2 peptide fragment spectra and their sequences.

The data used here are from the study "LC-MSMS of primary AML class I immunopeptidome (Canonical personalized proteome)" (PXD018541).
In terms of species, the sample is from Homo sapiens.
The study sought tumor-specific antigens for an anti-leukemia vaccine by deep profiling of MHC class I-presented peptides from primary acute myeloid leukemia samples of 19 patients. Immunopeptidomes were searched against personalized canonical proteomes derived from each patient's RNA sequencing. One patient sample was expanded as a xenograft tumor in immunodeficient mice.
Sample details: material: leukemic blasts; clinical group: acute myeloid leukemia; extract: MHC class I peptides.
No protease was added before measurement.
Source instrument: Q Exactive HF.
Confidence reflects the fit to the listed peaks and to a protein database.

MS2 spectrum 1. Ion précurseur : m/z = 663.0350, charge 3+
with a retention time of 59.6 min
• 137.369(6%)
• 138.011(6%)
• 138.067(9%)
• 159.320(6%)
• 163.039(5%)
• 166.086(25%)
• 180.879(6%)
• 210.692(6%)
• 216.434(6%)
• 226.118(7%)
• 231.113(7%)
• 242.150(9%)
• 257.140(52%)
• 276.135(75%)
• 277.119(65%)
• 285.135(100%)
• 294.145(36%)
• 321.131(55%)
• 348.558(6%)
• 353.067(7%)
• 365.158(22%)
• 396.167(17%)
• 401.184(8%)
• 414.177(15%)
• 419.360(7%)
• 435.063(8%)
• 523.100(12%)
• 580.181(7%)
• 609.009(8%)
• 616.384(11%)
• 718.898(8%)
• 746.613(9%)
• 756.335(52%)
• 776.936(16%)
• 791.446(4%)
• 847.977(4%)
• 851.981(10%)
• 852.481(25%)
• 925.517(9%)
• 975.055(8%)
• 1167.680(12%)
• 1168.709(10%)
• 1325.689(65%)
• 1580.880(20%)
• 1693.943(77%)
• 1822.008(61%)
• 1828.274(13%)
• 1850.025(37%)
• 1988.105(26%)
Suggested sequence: HFELGGDKKRKGQVIQF
Reliability: 90%
Explained peaks:
m/z 166.086: y1
m/z 242.150: IQ internal
m/z 257.140: a2
m/z 276.135: y2-H2O
m/z 277.119: y2-NH3
m/z 285.135: b2
m/z 294.145: y2
m/z 396.167: b3-H2O
m/z 414.177: b3
m/z 616.384: y10 2+
m/z 756.335: b7
m/z 851.981: y15 2+
m/z 925.517: y16 2+
m/z 1693.943: b15
m/z 1822.008: b16
m/z 1850.025: y16

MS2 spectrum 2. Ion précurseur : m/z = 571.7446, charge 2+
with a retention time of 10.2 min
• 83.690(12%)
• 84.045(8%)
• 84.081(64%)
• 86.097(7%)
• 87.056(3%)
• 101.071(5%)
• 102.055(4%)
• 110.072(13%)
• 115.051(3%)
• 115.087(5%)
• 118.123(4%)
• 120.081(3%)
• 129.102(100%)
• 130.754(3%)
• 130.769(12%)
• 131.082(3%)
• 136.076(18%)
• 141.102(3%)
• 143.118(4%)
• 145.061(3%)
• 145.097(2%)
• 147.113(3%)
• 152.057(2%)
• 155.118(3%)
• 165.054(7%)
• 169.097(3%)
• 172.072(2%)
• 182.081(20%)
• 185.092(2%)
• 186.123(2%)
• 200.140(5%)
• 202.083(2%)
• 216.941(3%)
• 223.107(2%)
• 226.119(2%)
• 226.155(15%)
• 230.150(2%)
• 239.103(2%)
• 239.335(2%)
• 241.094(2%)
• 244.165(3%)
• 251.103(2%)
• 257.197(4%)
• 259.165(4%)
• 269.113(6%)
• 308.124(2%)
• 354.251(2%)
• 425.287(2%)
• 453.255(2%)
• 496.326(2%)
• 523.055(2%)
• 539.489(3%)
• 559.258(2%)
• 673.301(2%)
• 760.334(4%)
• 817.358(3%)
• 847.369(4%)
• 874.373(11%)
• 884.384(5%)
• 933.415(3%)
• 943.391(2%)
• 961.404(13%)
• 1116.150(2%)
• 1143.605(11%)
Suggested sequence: GGGSGSRGGSGGSY
Reliability: 99%
Explained peaks:
m/z 87.056: a2
m/z 115.051: b2
m/z 136.076: immonium Y
m/z 172.072: b3
m/z 182.081: y1
m/z 202.083: GGS internal
m/z 241.094: b4-H2O
m/z 251.103: y2-H2O
m/z 269.113: y2
m/z 308.124: y3-H2O
m/z 559.258: b7
m/z 673.301: b9
m/z 760.334: b10
m/z 817.358: b11
m/z 874.373: b12
m/z 884.384: y10
m/z 933.415: a13
m/z 943.391: b13-H2O
m/z 961.404: b13